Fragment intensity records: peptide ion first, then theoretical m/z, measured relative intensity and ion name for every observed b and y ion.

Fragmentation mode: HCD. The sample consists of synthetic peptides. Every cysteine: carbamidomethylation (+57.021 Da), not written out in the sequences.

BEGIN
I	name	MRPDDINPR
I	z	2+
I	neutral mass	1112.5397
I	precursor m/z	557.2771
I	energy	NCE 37
  m/z (Th)        int annotation
   175.119         72         y1
   272.172         28         y2
   288.149         35         b2
   386.215          6         y3
   413.706         20       y7^2
   491.757          6       y8^2
   499.299         79         y4
   500.229         30         b4
   614.326         42         y5
   615.255         72         b5
   728.340         12         b6
   729.353         20         y6
   826.405        100         y7
   842.383         36         b7
   939.435          2         b8
END

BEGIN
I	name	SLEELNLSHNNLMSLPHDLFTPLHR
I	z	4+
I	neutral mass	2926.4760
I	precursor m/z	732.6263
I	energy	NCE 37
  m/z (Th)        int annotation
   175.119         42         y1
   201.123        100         b2
   261.661          2       y4^2
   312.185         10       y5^2
   330.166         24         b3
   425.262          4         y3
   459.209         12         b4
   522.315         61         y4
   568.304         44       y9^2
   572.293          3         b5
   616.830         77      y10^2
   623.362         41         y5
   626.302          2      b11^2
   673.372          5      y11^2
   681.351         10      y17^3
   682.330          1      b18^3
   686.336          2         b6
   710.362          6      y18^3
   716.888          7      y12^2
   748.057          2      y19^3
   770.431         59         y6
   782.409         13      y13^2
   786.071          4      y20^3
   799.420          1         b7
   823.766          3      y21^3
   838.951          3      y14^2
   866.780          2      y22^3
   883.515         64         y7
   895.972          3      y15^2
   909.794          3      y23^3
   952.994         10      y16^2
   965.478          2      b17^2
   998.542         80         y8
  1021.523          8      y17^2
  1023.511          1         b9
  1065.039          7      y18^2
  1079.533          2      b19^2
  1121.581          3      y19^2
  1135.601         30         y9
  1232.653         85        y10
  1251.596          4        b11
  1345.738          6        y11
  1432.770         10        y12
  1495.721          3        b13
  1563.810          5        y13
  1676.894          2        y14
END

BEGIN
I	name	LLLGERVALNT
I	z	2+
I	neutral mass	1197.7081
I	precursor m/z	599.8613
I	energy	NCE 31
  m/z (Th)        int annotation
   227.175         45         b2
   340.259          2         b3
   486.777          2       y9^2
   673.399          3         y6
   682.425          3         b6
   802.442          7         y7
   852.530          8         b8
   859.463         62         y8
   972.547        100         y9
  1085.631         12        y10
END

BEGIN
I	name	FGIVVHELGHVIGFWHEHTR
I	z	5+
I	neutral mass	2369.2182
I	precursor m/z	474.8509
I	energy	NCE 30
  m/z (Th)        int annotation
   175.119         24         y1
   205.097         21         b2
   207.116          6       y3^2
   276.167         17         y2
   318.181          7         b3
   340.167         29       y5^2
   363.866          5      b10^3
   413.226         37         y3
   433.207         30       y6^2
   473.574          8      y11^3
   506.741         18       y7^2
   535.252         68       y8^2
   542.268         63         y4
   545.296         19      b10^2
   573.290         19      y14^3
   591.794         81       y9^2
   618.976        100      y15^3
   641.328         40      y10^2
   651.999         44      y16^3
   679.327         58         y5
   685.022         35      y17^3
   709.857          9      y11^2
   738.368         23      y12^2
   794.910         24      y13^2
   859.432         36      y14^2
   865.406         21         y6
   927.961         15      y15^2
   952.525          8         b9
  1012.475          7         y7
  1069.496         30         y8
  1182.580          8         y9
END

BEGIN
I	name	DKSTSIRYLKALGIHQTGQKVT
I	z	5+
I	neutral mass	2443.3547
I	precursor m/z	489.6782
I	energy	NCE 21
  m/z (Th)        int annotation
   120.066         67         y1
   219.134         11         y2
   244.129         22         b2
   381.211         44       y7^2
   418.238         22      y12^3
   421.907         33      b11^3
   459.601         22      b12^3
   532.309         44         y5
   532.790         33       b9^2
   534.793         78      y10^2
   552.986         22      y15^3
   561.990        100      b15^3
   591.336         33      y11^2
   596.838         67      b10^2
   626.854         33      y12^2
   633.357         33         y6
   700.052         22      b19^3
END